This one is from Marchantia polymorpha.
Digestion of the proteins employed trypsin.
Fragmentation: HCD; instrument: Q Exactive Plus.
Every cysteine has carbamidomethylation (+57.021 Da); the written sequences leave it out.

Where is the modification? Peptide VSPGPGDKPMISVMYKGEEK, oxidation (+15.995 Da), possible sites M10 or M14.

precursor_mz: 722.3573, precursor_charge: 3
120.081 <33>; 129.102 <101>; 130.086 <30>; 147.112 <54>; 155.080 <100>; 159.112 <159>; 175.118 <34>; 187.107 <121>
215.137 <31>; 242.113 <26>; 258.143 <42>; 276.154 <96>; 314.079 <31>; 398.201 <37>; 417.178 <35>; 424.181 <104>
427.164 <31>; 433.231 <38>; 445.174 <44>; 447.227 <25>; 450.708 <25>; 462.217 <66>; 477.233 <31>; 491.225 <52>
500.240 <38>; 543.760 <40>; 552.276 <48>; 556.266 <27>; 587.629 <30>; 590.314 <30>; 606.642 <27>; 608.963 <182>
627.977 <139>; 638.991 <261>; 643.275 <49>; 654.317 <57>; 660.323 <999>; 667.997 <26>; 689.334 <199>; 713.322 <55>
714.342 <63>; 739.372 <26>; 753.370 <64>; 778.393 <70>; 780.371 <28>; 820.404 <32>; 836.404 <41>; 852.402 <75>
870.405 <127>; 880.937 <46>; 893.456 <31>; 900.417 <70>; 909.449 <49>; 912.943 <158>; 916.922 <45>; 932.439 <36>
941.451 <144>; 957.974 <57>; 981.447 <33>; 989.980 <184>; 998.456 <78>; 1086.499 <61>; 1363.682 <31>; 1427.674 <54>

The answer is M14, corresponding to VSPGPGDKPMISVM(+15.99)YKGEEK. The signal assigned to y9²⁺ at 543.760, y7 at 900.417 and y9 at 1086.499 is compatible with M14 and not with M10.

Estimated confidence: very strong
Peak annotations:
| m/z | ion |
|---|---|
| 129.102 | y1-H2O |
| 130.086 | y1-NH3 |
| 147.112 | y1 |
| 159.112 | a2 |
| 187.107 | b2 |
| 242.113 | int(SPG) |
| 258.143 | y2-H2O |
| 276.154 | y2 |
| 398.201 | int(PGDK) |
| 424.181 | int(PGPGD) |
| 447.227 | int(ISVM(+15.99)) |
| 450.708 | y7²⁺ |
| 462.217 | y4 |
| 500.240 | y8²⁺ |
| 543.760 | y9²⁺ |
| 552.276 | int(PGPGDK) |
| 590.314 | y5 |
| 660.323 | y18³⁺ |
| 689.334 | y19³⁺ |
| 714.342 | y12²⁺ |
| 753.370 | y6 |
| 778.393 | y13²⁺ |
| 880.937 | b17²⁺ |
| 900.417 | y7 |
| 909.449 | y17-CH4SO²⁺ |
| 912.943 | y16²⁺ |
| 932.439 | y17-H2O²⁺ |
| 941.451 | y17²⁺ |
| 989.980 | y18²⁺ |
| 1086.499 | y9 |
| 1363.682 | y12-CH4SO |
| 1427.674 | y12 |